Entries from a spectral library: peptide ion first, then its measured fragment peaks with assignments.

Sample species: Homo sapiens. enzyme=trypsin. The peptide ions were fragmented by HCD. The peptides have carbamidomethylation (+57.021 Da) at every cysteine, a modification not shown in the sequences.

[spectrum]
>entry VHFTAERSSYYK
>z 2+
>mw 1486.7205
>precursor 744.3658
#M/Z, Rel. Int., Annotation
110.071, 0.26, immonium H
129.102, 0.06, y1-H2O
130.086, 0.07, y1-NH3
136.075, 0.13, immonium Y
147.113, 0.17, y1
166.061, 0.47, 
209.139, 0.28, a2
220.108, 0.27, 
237.134, 0.95, b2
244.165, 0.03, 
249.159, 0.02, 
257.139, 0.04, internal HF-CO
266.161, 0.03, 
284.171, 0.19, 
285.133, 0.08, internal HF
310.176, 0.13, y2
348.156, 0.05, 
366.193, 0.02, b3-H2O
384.202, 0.24, b3
397.258, 0.03, 
467.231, 0.05, 
473.241, 0.05, y3
475.292, 0.03, 
485.242, 0.08, b4
508.253, 0.02, b9++
570.312, 0.05, 
589.786, 0.04, b10++
598.298, 0.11, 
616.316, 0.04, 
630.797, 0.02, 
647.306, 0.02, y5
685.334, 0.02, b6
685.833, 0.04, y11-H2O++
694.832, 0.24, y11++
699.825, 0.02, 
709.382, 0.02, 
721.477, 0.02, 
726.405, 0.25, 
735.371, 0.04, precursor-H2O++
736.356, 0.02, 
803.416, 0.03, y6
932.460, 0.05, y7
942.450, 0.03, 
976.456, 0.03, 
1003.487, 0.13, y8
1004.507, 0.04, 
1015.515, 0.03, b9
1086.543, 0.04, y9-H2O
1087.518, 0.04, y9-NH3
1104.530, 0.42, y9
1123.498, 0.07, 
1150.588, 0.05, 
1151.577, 0.03, 
1160.565, 0.03, b10-H2O
1178.560, 0.12, b10
1233.617, 0.05, 
1234.586, 0.07, y10-NH3
1235.609, 0.03, 
1251.598, 1.00, y10
1313.657, 0.03, 
1341.631, 0.07, b11
1342.660, 0.05, 
1359.680, 0.03, 
1388.710, 0.03, 
Assignment confidence: 0.99

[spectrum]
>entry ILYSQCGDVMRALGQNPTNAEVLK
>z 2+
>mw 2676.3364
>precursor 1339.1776
#M/Z, Rel. Int., Annotation
199.180, 0.13, a2
227.175, 0.27, b2
260.198, 0.24, y2
359.264, 0.43, y3
384.187, 0.14, internal PTNA
488.308, 0.29, y4
513.227, 0.26, internal PTNAE
559.342, 0.28, y5
560.353, 0.08, 
612.297, 0.21, internal PTNAEV
673.393, 0.21, y6
870.980, 0.15, y16++
871.484, 0.80, y8
903.937, 0.14, b16++
937.405, 0.33, b8
985.525, 0.21, y9
1037.020, 0.12, y19++
1037.497, 0.07, 
1095.532, 0.16, b20++
1144.561, 0.24, y21++
1152.030, 0.13, 
1153.560, 0.13, 
1160.036, 0.07, b21++
1160.541, 0.16, b21++ isotope
1170.609, 0.40, y11
1201.061, 0.12, b22-NH3++
1209.584, 0.17, b22++
1226.089, 0.19, y22++
1257.587, 0.08, 
1259.606, 0.06, 
1266.613, 0.07, 
1283.662, 0.18, 
1284.726, 0.08, 
1317.653, 0.11, 
1318.661, 0.12, 
1321.667, 0.07, 
1323.618, 0.17, b11
1324.631, 0.21, b11 isotope
1330.168, 0.19, precursor-H2O++
1330.664, 0.69, precursor-NH3++
1341.156, 1.00, 
1394.661, 0.20, b12
1417.629, 0.06, 
1479.732, 0.16, 
1507.744, 0.57, b13
1510.771, 0.16, 
1511.835, 0.11, 
1564.766, 0.20, b14
1641.882, 0.12, y15
1692.813, 0.38, b15
1693.826, 0.45, b15 isotope
1694.803, 0.23, 
1725.883, 0.11, 
1740.932, 0.36, y16
1778.861, 0.07, a16
1790.861, 0.07, 
1806.859, 0.97, b16
1913.981, 0.12, 
2119.008, 0.14, b19
2191.015, 0.14, 
2319.066, 0.20, b21
2320.104, 0.36, 
2321.078, 0.18, 
2418.158, 0.12, b22
Assignment confidence: 0.99